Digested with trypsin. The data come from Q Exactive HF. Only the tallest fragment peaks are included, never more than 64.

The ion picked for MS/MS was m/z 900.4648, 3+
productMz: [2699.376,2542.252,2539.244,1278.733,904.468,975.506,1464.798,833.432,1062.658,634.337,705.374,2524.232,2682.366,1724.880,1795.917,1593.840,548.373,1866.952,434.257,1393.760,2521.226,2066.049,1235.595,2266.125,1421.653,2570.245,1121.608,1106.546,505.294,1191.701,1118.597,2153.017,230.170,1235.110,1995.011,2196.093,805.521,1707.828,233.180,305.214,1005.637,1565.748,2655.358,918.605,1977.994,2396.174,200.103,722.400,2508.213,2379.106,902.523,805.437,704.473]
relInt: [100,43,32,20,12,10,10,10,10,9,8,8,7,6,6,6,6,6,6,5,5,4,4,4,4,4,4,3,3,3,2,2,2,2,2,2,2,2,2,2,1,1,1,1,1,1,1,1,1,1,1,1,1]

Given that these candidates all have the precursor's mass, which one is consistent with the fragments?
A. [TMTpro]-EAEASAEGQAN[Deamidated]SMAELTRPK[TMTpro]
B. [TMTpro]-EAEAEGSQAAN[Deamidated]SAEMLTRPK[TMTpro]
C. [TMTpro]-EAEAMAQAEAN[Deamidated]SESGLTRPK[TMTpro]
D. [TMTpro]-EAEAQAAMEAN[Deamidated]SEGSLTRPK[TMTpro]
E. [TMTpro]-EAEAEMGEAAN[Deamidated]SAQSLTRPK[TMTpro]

D
Matched b and y ions stand at 11 for A, 13 for B, 20 for C, 27 for D and 12 for E.

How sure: secure
Assigned peaks:
m/z 2699.38: prec
m/z 1278.73: y9
m/z 904.47: b6
m/z 975.51: b7
m/z 1464.80: y11
m/z 833.43: b5
m/z 1062.66: y7
m/z 634.34: b3
m/z 705.37: b4
m/z 1724.88: y13
m/z 1795.92: y14
m/z 1593.84: y12
m/z 548.37: y2
m/z 1866.95: y15
m/z 434.26: b1
m/z 1393.76: y10
m/z 2066.05: y17
m/z 1235.60: b9
m/z 2266.13: y19
m/z 1421.65: b11
m/z 1106.55: b8
m/z 505.29: b2
m/z 1191.70: y8
m/z 1995.01: y16
m/z 805.52: y4
m/z 305.21: tag ion
m/z 1005.64: y6
m/z 918.61: y5
m/z 1977.99: y16-NH3
m/z 200.10: int(AQ)
m/z 805.44: a5
m/z 704.47: y3